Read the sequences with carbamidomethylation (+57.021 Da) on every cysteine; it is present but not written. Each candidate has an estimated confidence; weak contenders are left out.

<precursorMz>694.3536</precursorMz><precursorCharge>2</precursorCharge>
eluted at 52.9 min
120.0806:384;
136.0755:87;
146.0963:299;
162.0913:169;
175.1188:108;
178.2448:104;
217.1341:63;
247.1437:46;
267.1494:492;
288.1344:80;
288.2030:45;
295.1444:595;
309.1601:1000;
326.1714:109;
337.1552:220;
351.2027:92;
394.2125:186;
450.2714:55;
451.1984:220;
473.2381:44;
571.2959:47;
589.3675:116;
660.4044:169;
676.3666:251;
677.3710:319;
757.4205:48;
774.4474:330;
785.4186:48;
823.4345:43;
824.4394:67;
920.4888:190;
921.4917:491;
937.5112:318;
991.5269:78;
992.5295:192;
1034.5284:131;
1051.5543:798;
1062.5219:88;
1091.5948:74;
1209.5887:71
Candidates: {"(+26)-YFNYNASTILR": "very likely, 85%"}
Modifications: an acetaldehyde adduct on the N-terminus
Theoretical neutral mass: 1386.6932 Da
Error: -0.4 ppm
Explained intensity: 52%
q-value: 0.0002
Order taken from the database: Y1-F2, S7-I9
Peak assignments: 120.0806 is imm(F), 136.0755 is imm(Y), 162.0913 is a1, 175.1188 is y1, 288.2030 is y2, 309.1601 is a2, 337.1552 is b2, 451.1984 is b3, 589.3675 is y5, 660.4044 is y6, 757.4205 is y7-NH3, 774.4474 is y7, 920.4888 is y8-NH3, 937.5112 is y8, 1034.5284 is y9-NH3, 1051.5543 is y9

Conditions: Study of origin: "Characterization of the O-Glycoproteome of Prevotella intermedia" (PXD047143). Species: Prevotella intermedia ATCC 25611 = DSM 20706. Sample conditions: strain: ATCC 25611. The proteins had been digested by trypsin. Tandem mass spectra were obtained on Orbitrap Fusion Lumos.